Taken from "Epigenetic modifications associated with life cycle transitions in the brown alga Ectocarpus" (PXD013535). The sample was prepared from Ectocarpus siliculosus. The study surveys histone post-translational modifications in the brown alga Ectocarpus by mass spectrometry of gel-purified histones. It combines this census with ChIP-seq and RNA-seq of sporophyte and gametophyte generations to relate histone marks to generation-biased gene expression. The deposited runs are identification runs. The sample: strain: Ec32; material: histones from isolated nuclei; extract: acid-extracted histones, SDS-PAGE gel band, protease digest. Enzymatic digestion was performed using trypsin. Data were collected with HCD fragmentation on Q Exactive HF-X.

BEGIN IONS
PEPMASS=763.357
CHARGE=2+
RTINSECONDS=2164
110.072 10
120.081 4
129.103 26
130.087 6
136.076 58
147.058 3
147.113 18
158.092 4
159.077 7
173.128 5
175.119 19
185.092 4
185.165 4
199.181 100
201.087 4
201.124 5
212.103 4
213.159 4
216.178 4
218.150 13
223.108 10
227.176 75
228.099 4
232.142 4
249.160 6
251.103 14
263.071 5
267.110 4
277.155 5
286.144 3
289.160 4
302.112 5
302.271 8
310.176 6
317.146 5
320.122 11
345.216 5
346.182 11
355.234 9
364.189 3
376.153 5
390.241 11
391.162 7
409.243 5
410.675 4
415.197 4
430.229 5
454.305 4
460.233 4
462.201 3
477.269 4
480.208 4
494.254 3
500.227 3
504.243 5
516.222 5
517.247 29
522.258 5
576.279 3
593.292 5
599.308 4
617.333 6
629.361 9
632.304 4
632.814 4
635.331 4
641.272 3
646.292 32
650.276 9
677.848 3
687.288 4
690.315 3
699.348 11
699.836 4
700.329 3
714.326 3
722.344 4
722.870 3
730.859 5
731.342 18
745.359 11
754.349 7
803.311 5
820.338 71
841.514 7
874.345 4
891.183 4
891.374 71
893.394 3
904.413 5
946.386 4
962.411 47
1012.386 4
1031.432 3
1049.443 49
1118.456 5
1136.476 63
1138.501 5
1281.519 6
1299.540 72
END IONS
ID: LIYSSAAC[Propionamide]EGNGGGR 90%
Modified residues: propionamide on C8; Elemental formula: C62H100N20O23S; Theoretical neutral mass: 1524.6991 Da; Protein match: Uncharacterized protein (Esi_0046_0075, D7G1W5); Location: 43-57; Protein's organism: Ectocarpus siliculosus; Precursor neutral mass: 1524.699 Da
Identified fragments: 175.119 = y1 +R, 232.142 = y2 +G, 289.160 = y3 +G, 346.182 = y4 +G, 460.233 = y5 +N, 517.247 = y6 +G, 646.292 = y7 +E, 820.338 = y8 +C[Propionamide], 410.675 = y8^2+, 891.374 = y9 +A, 962.411 = y10 +A, 1049.443 = y11 +S, 1136.476 = y12 +S, 1299.540 = y13 +Y, 650.276 = y13^2+, 227.176 = b2 +LI, 390.241 = b3 +Y, 477.269 = b4 +S, 635.331 = b6 +SA, 158.092 = y1-NH3, 500.227 = y6-NH3, 803.311 = y8-NH3, 874.345 = y9-NH3, 1031.432 = y11-H2O, 516.222 = y11-H2O^2+, 1118.456 = y12-H2O, 1281.519 = y13-H2O, 641.272 = y13-H2O^2+, 617.333 = b6-H2O, 199.181 = a2, 754.349 = precursor-H2O^2+, 159.077 = int SA, 223.108 = int YS-CO, 249.160 = int IY-CO, 251.103 = int YS, 277.155 = int IY, 317.146 = int SSAA, 364.189 = int IYS, 136.076 = Imm-Y